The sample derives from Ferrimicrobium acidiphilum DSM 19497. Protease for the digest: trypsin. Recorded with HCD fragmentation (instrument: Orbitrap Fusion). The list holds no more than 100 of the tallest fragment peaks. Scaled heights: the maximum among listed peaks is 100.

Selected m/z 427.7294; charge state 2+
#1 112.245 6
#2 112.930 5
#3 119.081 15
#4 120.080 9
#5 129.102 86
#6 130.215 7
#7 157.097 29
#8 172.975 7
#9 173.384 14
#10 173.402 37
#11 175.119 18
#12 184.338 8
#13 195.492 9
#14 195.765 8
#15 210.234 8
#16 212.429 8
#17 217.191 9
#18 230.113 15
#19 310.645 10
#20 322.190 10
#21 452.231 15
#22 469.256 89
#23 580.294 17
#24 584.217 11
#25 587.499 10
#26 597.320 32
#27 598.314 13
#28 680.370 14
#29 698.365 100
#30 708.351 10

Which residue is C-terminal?
R, arginine.

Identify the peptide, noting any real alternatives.
GVTQFFR
Match confidence: 99%

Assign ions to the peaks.
immonium F = 120.080; a2 = 129.102; b2 = 157.097; y1 = 175.119; int TQ = 230.113; y2 = 322.190; y3-17 = 452.231; y3 = 469.256; y4-17 = 580.294; y4 = 597.320; y5 = 698.365

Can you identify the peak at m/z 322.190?
At m/z 322.190: y2, corresponding to the last 2 residues (FR), charge 1+.

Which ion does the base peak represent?
For m/z 698.365, the assignment is y5: the last 5 residues (TQFFR), charge 1+.

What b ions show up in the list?
b2.

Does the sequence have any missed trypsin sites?
It has none.